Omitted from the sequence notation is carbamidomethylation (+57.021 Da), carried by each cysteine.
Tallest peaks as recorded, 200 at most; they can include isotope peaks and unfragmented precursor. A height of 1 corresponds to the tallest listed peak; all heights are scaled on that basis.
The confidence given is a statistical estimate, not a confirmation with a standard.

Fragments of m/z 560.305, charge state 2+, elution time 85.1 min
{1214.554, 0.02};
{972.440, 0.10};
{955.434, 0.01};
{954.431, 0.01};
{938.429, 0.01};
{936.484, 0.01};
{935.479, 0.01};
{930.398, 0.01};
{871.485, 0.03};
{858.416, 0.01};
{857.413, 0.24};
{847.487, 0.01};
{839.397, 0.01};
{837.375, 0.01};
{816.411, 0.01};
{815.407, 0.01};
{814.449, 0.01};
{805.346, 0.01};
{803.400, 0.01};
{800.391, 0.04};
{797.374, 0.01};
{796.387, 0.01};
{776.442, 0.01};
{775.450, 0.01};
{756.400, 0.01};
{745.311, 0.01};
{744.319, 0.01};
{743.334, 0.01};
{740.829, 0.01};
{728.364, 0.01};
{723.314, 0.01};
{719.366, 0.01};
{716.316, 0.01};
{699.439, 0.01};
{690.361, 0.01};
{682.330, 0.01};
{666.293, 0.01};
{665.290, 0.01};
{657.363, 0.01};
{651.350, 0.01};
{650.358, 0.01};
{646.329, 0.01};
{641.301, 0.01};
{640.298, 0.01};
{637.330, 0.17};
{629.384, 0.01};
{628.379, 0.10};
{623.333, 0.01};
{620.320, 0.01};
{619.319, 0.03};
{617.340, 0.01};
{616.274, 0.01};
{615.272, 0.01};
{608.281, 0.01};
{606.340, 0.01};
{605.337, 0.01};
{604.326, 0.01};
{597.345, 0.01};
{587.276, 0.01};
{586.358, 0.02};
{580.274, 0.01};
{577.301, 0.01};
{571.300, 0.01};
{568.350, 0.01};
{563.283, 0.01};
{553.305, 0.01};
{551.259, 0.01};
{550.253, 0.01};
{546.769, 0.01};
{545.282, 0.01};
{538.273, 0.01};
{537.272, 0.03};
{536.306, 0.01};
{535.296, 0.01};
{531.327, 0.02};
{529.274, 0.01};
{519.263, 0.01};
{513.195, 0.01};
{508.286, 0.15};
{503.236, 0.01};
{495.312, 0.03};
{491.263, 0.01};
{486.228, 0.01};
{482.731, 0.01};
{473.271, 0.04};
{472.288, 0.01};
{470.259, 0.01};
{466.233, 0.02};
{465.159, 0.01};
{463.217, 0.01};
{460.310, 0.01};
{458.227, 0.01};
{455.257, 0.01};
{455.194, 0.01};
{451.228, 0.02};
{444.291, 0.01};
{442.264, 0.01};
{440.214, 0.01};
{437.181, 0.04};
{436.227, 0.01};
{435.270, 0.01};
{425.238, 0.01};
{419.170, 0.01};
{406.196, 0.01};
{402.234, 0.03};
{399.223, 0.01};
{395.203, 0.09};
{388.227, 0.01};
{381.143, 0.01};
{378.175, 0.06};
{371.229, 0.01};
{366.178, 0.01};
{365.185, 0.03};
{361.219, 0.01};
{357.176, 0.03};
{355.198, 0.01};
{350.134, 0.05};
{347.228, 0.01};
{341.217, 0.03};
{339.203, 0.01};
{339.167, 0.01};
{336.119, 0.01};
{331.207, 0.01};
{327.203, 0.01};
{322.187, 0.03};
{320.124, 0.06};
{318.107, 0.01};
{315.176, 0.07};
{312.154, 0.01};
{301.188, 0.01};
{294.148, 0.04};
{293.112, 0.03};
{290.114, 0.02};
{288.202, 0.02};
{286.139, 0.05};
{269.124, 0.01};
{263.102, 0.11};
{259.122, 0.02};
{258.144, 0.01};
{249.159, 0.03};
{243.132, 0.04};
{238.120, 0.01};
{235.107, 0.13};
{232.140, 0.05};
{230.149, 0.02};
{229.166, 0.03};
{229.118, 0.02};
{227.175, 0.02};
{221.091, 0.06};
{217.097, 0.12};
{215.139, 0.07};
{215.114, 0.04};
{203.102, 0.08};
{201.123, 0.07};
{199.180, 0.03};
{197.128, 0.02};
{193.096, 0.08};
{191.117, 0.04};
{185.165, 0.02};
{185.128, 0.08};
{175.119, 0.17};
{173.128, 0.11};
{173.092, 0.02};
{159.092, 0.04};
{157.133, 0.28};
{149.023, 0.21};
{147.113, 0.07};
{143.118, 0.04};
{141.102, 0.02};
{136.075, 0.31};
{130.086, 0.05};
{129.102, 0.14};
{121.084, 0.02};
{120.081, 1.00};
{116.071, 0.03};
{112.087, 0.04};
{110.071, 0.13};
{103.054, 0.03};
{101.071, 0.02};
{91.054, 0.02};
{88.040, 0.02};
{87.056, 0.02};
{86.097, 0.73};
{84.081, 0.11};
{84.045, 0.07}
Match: AIGDLIATAM[+15.9949]K (prob. 0.99)
Monoisotopic mass: 1118.6005 Da | Share of listed intensity explained: 26% | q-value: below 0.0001 | Observed mass: 1118.595 Da
Ions assigned:
m/z 147.11: y1+
m/z 294.15: y2+
m/z 365.19: y3+
m/z 466.23: y4+
m/z 537.27: y5+
m/z 650.36: y6+
m/z 935.48: y9+
m/z 185.13: b2+
m/z 357.18: b4+
m/z 470.26: b5+
m/z 129.10: y1-H2O+
m/z 130.09: y1-NH3+
m/z 230.15: y2-CH4SO+
m/z 301.19: y3-CH4SO+
m/z 402.23: y4-CH4SO+
m/z 473.27: y5-CH4SO+
m/z 519.26: y5-H2O+
m/z 586.36: y6-CH4SO+
m/z 699.44: y7-CH4SO+
m/z 871.49: y9-CH4SO+
m/z 339.17: b4-H2O+
m/z 157.13: a2+
m/z 442.26: a5+
m/z 286.14: IGD internal
m/z 399.22: IGDL internal
m/z 84.08: immonium K-NH3
m/z 86.10: immonium L/I
m/z 88.04: immonium D
m/z 538.27: y5+ isotope
m/z 936.48: y9+ isotope
Likely co-fragmented peptide: FDGYELYGR (2+, m/z 560.26): y1+ 175.12, y2+ 232.14, b2+ 263.10, b3+ 320.12, y3+ 395.20, y4+ 508.29, y5+ 637.33, y6+ 800.39, y7+ 857.41, y8+ 972.44

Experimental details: Derived from Schistosoma mansoni. Sample details: material: male posterior third (back end); time: adult, 45 days after mouse infection; sex: male. Proteolysis was carried out with trypsin.